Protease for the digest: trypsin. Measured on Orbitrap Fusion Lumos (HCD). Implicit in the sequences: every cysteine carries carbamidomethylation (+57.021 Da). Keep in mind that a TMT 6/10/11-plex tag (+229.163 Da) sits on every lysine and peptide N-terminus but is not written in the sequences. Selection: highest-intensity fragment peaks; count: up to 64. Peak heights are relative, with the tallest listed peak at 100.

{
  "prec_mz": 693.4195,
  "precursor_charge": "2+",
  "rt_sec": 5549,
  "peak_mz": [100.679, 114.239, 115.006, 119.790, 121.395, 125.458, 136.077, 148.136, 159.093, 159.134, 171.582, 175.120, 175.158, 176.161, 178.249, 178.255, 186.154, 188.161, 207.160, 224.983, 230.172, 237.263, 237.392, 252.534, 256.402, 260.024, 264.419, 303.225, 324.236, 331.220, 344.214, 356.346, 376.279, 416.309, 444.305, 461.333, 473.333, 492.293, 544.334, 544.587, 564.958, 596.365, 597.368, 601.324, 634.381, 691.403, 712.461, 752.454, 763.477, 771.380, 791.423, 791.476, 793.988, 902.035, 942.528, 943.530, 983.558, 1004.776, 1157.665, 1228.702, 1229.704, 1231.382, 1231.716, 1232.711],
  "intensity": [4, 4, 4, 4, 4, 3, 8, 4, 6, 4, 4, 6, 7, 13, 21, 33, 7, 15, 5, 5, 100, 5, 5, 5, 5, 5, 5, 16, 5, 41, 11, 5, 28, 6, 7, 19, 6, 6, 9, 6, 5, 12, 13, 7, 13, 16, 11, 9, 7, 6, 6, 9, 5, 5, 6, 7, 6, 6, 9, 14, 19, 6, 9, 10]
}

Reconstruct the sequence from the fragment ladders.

For precursor m/z 693.4195 and charge 2+: neutral mass 1384.824 Da.

y fragments, read from the C-terminus, starting with one water and one proton (19.018):
y1 376.279: +357.261 = K(+229.16)
y3 596.365: +220.086 = perhaps G + Y (order unknown)
y? 752.454: +156.089 = perhaps R, or G + V (order unknown)
y? 942.528: +190.074 = W(+3.99)
Taking the last y ion from MH+ leaves 443.30 = perhaps L/I + T, after taking off the terminal +229.16 (order unknown)

For the b series, read from the N-terminus and start from a proton (1.007):
b1 331.220: +330.213 = T with the terminal +229.16
b2 444.305: +113.085 = L/I
b3 634.381: +190.076 = W(+3.99)
b4 691.403: +57.022 = G

Given the precursor mass, the b ion at 691.403 and the y ion at 596.365 break bonds that are 99.07 apart: V

From these steps alone: TLW[+3.9949]GV{220.086}K. L = Leu or Ile.

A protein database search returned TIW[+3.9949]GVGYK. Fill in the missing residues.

220.086 Da is GY, whose residues add up to 220.085.
Calculated mass 1384.812 Da; observed 1384.824 Da.

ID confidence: 90%
Assignments:
imm. Y	136.077
imm. W	159.093
cleaved tag	230.172
a1	303.225
b1	331.220
y1	376.279
a2	416.309
b2	444.305
y3	596.365
b3	634.381
b4	691.403
y5	752.454
y6	942.528
y6 isotope	943.530